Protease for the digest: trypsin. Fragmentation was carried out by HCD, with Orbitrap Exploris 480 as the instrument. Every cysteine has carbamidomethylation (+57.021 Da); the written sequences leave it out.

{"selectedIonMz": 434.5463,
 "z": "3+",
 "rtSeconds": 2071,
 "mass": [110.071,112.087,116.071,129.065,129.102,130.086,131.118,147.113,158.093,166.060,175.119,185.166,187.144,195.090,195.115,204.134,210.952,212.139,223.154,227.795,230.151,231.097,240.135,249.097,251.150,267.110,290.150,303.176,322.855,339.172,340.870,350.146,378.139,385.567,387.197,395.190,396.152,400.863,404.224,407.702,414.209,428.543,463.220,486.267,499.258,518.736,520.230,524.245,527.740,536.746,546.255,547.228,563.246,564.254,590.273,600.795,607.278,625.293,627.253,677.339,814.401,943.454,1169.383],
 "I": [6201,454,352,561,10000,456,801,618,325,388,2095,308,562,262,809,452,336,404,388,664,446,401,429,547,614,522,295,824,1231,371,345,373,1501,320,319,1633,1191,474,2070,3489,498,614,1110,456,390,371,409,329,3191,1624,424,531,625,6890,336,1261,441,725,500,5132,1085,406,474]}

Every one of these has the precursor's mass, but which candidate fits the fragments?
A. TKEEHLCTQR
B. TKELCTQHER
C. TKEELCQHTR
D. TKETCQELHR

TKEEHLCTQR, option A.

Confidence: 0.99
Assignments: y4 = 564.25, Imm-H = 110.07, y5 = 677.34, y6 2+ = 407.70, y8-H2O 2+ = 527.74, y1 = 175.12, y3 = 404.22, y8 2+ = 536.75, int(EEH-H2O) = 378.14, y9 2+ = 600.80, int(EEH) = 396.15, y7-H2O 2+ = 463.22, y6 = 814.40, y2 = 303.18, b5 = 625.29, int(HL) = 251.15, prec-H2O 3+ = 428.54, int(EH-H2O) = 249.10, y4-NH3 = 547.23, int(EH) = 267.11, y9 3+ = 400.86, Imm-R-NH3 = 112.09, b2 = 230.15, b5-H2O = 607.28, b2-H2O = 212.14, int(HL-CO) = 223.15, y5 2+ = 339.17, int(KEEH) = 524.25, y1-NH3 = 158.09, y3-NH3 = 387.20